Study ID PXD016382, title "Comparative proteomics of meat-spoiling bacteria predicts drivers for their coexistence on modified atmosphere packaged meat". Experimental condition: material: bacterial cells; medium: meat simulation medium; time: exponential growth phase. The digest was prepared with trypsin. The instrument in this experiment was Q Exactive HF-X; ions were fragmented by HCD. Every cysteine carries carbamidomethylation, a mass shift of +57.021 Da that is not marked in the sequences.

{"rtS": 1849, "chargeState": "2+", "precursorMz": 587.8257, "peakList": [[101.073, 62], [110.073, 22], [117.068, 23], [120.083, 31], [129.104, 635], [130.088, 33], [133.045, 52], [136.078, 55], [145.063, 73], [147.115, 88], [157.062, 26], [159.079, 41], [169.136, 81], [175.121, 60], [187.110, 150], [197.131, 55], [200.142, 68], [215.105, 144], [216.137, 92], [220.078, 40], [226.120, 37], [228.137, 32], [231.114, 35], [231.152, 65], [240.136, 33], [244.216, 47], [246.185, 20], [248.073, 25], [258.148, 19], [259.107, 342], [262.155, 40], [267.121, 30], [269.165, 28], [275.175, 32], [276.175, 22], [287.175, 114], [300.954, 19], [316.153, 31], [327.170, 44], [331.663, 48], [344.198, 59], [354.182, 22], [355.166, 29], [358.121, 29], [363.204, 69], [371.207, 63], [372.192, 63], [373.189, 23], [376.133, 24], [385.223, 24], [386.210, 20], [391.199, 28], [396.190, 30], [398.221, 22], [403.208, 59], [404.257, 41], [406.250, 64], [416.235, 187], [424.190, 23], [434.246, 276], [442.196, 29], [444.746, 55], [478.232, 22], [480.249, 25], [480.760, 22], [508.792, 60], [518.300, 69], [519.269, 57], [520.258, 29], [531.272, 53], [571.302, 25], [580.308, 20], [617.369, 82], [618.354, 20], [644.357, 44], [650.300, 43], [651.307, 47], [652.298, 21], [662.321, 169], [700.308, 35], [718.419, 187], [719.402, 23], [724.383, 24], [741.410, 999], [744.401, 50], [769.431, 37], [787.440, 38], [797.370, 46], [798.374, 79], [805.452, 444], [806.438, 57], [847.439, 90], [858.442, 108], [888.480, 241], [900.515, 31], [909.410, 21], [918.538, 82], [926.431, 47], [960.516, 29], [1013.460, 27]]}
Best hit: ASKFPLQGNGR (secure)
Mods: none
Chemical formula: C51H83N17O15
Precursor mass error: +9.7 ppm
Matched intensity: 32%
Backbone bonds with an ion: 7 of 10
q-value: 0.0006
Source protein: Dihydrolipoyl dehydrogenase (lpdA, A0AAW9K3A7)
Position in protein: 378-388
Organism: Carnobacterium maltaromaticum
Neutral mass: 1173.637 Da
Residues the ladder does not order: A1-S2, G8-G10
Peak annotations: 101.07 -> imm. Q, 120.08 -> imm. F, 159.08 -> b2, 175.12 -> y1, 269.17 -> b3-H2O, 287.18 -> b3, 371.21 -> y7++, 403.21 -> y4, 406.25 -> a4, 416.24 -> b4-H2O, 434.25 -> b4, 444.75 -> y8++, 508.79 -> y9++, 531.27 -> y5, 644.36 -> y6, 724.38 -> y7-NH3, 741.41 -> y7, 888.48 -> y8
Likely interfering peptide: CSQFMQESR, 2+, precursor 586.75. Ions: 248.07 -> b2, 262.16 -> y2, 376.13 -> b3, 391.20 -> y3, 650.30 -> y5, 797.37 -> y6